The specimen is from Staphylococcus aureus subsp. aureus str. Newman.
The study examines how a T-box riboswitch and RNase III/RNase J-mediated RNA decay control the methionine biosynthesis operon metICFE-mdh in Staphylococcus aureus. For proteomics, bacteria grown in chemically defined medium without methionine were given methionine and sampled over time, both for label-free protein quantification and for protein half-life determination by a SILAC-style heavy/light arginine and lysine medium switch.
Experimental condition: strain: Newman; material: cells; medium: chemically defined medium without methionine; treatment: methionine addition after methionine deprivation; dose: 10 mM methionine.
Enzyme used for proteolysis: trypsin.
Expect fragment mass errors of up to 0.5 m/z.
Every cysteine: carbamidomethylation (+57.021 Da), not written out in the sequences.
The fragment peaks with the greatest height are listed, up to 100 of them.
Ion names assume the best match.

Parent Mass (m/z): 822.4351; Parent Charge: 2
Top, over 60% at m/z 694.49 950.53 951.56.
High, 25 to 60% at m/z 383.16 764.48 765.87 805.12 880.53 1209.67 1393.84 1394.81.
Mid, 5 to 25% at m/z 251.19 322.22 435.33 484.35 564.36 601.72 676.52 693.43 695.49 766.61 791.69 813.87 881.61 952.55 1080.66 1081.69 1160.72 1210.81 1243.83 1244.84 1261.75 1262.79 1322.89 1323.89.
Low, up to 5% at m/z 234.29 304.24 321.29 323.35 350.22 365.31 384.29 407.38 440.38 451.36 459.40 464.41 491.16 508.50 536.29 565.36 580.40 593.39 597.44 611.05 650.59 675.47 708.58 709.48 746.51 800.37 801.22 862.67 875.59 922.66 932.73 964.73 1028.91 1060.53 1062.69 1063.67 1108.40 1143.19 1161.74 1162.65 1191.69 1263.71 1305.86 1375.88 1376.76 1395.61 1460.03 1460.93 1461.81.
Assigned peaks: 251.19 -> b_2, 304.24 -> b_3-H2O, 322.22 -> b_3, 365.31 -> y_3-H2O, 383.16 -> y_3, 384.29 -> y_3 isotope, 407.38 -> a_4, 435.33 -> b_4, 484.35 -> y_4, 564.36 -> b_5, 565.36 -> b_5 isotope, 580.40 -> y_5-NH3, 597.44 -> y_5, 675.47 -> b_6-H2O, 676.52 -> y_6-H2O, 693.43 -> b_6, 694.49 -> y_6, 695.49 -> y_6 isotope, 746.51 -> b_7-H2O, 764.48 -> b_7, 765.87 -> y_14 2+, 862.67 -> y_8-H2O, 880.53 -> y_8, 881.61 -> y_8 isotope, 950.53 -> b_9, 951.56 -> y_9, 952.55 -> y_9 isotope, 1062.69 -> y_10-H2O, 1080.66 -> y_10, 1081.69 -> y_10 isotope, 1160.72 -> b_11, 1161.74 -> b_11 isotope, 1191.69 -> y_11-H2O, 1209.67 -> y_11, 1210.81 -> y_11 isotope, 1243.83 -> b_12-H2O, 1244.84 -> b_12-H2O isotope, 1261.75 -> b_12, 1262.79 -> b_12 isotope, 1322.89 -> y_12, 1323.89 -> y_12 isotope, 1375.88 -> y_13-H2O, 1393.84 -> y_13, 1394.81 -> y_13 isotope
Peptide: IHAIEEAGEPLTPTR[+10.0083] 0.99
Mods: a heavy SILAC label on R15
Formula: C65[13C]6H116N16[15N]4O24
Precursor mass error: +0.1 ppm
Cleavages seen: 11 of 14
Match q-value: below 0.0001
Protein match: Oligopeptidase F (NWMN_0870, A0A0H3KBV6)
Location: 471-485
Order not fixed by the main ion series: G8-E9, P13-R15